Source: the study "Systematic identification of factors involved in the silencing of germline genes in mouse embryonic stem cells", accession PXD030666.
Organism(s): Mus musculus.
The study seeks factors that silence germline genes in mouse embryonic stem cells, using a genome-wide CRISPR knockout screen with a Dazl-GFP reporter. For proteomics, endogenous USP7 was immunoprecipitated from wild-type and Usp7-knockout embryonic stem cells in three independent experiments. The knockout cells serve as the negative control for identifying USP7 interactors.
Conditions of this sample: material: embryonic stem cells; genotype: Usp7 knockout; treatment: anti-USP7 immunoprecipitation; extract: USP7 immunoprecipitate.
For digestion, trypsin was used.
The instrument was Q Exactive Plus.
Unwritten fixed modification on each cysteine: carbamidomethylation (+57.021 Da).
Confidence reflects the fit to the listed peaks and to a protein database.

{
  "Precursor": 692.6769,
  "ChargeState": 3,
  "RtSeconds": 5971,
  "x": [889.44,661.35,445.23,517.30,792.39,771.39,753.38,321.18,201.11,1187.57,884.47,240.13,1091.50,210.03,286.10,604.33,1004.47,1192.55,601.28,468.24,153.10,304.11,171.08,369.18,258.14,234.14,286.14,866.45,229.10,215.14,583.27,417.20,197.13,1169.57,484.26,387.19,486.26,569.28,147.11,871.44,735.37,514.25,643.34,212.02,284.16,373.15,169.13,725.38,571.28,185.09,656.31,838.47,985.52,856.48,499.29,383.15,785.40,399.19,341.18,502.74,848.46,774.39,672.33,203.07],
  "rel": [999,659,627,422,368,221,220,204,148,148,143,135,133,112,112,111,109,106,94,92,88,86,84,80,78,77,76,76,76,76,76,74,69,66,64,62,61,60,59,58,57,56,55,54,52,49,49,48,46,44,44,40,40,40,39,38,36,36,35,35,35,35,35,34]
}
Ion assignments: 147.11 = y1, 169.13 = int. PV-CO, 185.09 = b3-H2O^2, 197.13 = int. PV, 201.11 = int. PM-CO, 203.07 = int. SD, 215.14 = int. LT, 229.10 = int. PM, 234.14 = y2, 240.13 = b2-H2O, 258.14 = b2, 284.16 = int. SPV, 286.10 = int. TSD-H2O, 286.14 = int. DGL, 304.11 = int. TSD, 321.18 = y3, 341.18 = int. GSPV, 369.18 = b3-H2O, 373.15 = int. PMGS, 387.19 = b3, 417.20 = int. LTSD, 445.23 = y9^2, 468.24 = b4-H2O, 484.26 = b9-H2O^2, 486.26 = b4, 499.29 = y5-H2O, 502.74 = y10^2, 517.30 = y5, 583.27 = b5-H2O, 601.28 = b5, 604.33 = y6, 643.34 = y7-H2O, 661.35 = y7, 753.38 = b7-H2O, 771.39 = b7, 774.39 = y8-H2O, 792.39 = y8, 856.48 = a8, 871.44 = y9-H2O, 884.47 = b8, 889.44 = y9, 985.52 = b9, 1004.47 = y10, 1091.50 = y11, 1169.57 = b11-H2O, 1187.57 = b11, 1192.55 = y12
Match: EKEVDGLLTSDPMGSPVSSK - high
Modified residues: none | Elemental formula: C87H146N22O34S | Precursor mass error: -0.2 ppm | Intensity explained: 88% | Protein: Ataxin-2-like protein (Atxn2l, Q7TQH0) | Taxon: Mus musculus